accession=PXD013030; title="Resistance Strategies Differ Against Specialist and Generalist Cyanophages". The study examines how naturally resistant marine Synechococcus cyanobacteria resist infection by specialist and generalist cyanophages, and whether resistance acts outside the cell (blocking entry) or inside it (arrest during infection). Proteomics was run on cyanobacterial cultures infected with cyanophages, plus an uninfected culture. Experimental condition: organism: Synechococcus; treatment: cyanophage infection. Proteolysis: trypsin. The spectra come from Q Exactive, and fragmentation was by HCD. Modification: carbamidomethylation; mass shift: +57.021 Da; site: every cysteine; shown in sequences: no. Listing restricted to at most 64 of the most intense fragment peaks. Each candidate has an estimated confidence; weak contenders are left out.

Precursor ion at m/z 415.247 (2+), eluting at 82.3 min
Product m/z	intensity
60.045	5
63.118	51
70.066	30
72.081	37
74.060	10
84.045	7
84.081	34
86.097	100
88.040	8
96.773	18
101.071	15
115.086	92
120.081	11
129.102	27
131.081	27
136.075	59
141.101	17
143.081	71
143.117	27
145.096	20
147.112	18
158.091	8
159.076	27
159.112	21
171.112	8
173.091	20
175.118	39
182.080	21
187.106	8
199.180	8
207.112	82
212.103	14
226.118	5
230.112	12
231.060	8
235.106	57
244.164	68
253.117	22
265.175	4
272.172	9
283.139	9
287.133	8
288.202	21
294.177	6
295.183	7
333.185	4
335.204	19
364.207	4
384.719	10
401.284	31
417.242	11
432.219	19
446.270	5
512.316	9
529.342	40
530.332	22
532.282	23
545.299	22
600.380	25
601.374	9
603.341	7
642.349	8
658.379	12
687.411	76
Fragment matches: 175.12 (y1 +R) | 288.20 (y2 +L) | 401.28 (y3 +L) | 529.34 (y4 +Q) | 265.18 (y4++) | 600.38 (y5 +A) | 687.41 (y6 +S) | 143.08 (b2 +AA) | 230.11 (b3 +S) | 158.09 (y1-NH3) | 512.32 (y4-NH3) | 335.20 (y6-H2O++) | 212.10 (b3-H2O) | 283.14 (b4-H2O) | 115.09 (a2) | 287.13 (SAQ internal) | 60.05 (imm S) | 84.05 (imm Q-NH3) | 86.10 (imm L/I) | 101.07 (imm Q)
Suggested sequence: AASAQLLR (prob. 0.99)
Mods: none
Chemical formula: C35H64N12O11
Calculated monoisotopic mass: 828.4818 Da
Matched intensity: 40%
Bond coverage: 6 of 7
Observed mass: 828.479 Da
Order taken from the database: none